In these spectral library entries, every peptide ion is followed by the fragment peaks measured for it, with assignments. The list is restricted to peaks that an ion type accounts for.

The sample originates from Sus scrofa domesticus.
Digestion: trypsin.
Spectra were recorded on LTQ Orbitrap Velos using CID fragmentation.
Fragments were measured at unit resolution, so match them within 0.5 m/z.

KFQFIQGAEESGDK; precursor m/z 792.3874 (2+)
276.24: 26% "b2"
406.29: 42% "y4"
517.32: 17% "y10^2+ or y5-H2O"
535.28: 45% "y5"
551.35: 17% "b4"
647.38: 26% "b5-NH3"
664.31: 100% "y6"
665.51: 16% "y6 isotope"
735.39: 22% "y7"
903.44: 58% "b8-NH3 or y9-NH3"
920.49: 76% "y9 or b8"
1033.47: 81% "y10"
1034.56: 31% "y10 isotope"
1178.52: 27% "b10"
1180.56: 55% "y11"
1181.74: 30% "y11 isotope"
1308.54: 31% "y12"
1455.69: 28% "y13"
1456.73: 16% "y13 isotope"
How sure: very high, 99%

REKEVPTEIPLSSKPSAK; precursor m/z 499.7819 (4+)
286.19: 15% "b2"
321.94: 32% "b5^2+"
352.94: 23% "y7^2+"
402.30: 51% "y4"
452.30: 100% "y13^3+"
457.83: 46% "y9^2+"
541.83: 31% "b9^2+"
543.37: 28% "b4"
590.62: 11% "b10^2+"
614.40: 26% "a5 or y17^3+"
617.47: 12% "y6"
629.72: 15% "y12^2+"
642.41: 98% "b5"
643.58: 27% "b5 isotope"
678.11: 55% "y13^2+"
704.55: 59% "y7"
705.39: 11% "y7 isotope"
914.56: 31% "y9"
How sure: very high, 99%

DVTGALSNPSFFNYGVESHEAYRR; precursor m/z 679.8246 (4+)
215.14: 10% "b2"
373.27: 20% "b4"
426.34: 8% "b5-H2O"
444.25: 17% "b5"
557.20: 11% "b6"
565.31: 12% "y4"
626.41: 25% "b7-H2O"
644.19: 8% "b7"
653.79: 63% "y16^3+"
740.48: 13% "b8-H2O"
758.79: 88% "y19^3+"
801.32: 23% "y21^3+"
814.67: 51% "y13^2+"
834.92: 100% "y22^3+"
980.11: 81% "y16^2+"
1080.85: 26% "y18^2+"
How sure: very high, 99%